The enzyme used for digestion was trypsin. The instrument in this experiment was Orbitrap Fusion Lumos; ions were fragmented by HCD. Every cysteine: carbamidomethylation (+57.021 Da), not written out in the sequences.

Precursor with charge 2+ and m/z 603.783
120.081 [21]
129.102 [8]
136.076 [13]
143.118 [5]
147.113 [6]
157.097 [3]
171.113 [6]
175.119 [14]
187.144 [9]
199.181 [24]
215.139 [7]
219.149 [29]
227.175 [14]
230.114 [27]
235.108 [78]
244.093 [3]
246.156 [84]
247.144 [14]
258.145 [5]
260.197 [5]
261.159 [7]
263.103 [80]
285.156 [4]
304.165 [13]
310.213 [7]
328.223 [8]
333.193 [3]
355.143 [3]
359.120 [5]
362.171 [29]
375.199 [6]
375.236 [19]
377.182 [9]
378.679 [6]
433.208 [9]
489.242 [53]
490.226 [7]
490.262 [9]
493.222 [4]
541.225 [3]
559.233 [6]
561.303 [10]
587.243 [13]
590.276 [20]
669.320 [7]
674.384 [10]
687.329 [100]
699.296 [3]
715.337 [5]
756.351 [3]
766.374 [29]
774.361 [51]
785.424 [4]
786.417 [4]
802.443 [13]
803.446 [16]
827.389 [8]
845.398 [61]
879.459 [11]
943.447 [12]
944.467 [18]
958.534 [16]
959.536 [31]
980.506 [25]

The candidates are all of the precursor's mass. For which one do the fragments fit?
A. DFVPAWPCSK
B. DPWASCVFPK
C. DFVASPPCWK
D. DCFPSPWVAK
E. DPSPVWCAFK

C, DFVASPPCWK. b and y ions that find a matching peak: 5 for A, 1 for B, 11 for C, 1 for D and 1 for E.

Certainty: very high
Peaks accounted for:
120.081,F immonium
129.102,y1-18
143.118,VA-28 internal
147.113,y1
171.113,VA internal
219.149,FV-28 internal
235.108,a2
247.144,FV internal
258.145,VAS internal
263.103,b2
333.193,y2
355.143,PPC internal
362.171,b3
378.679,y6-18^2
433.208,b4
493.222,y3
541.225,PPCW internal
590.276,y4
687.329,y5
756.351,y6-18
774.361,y6
827.389,y7-18
845.398,y7
944.467,y8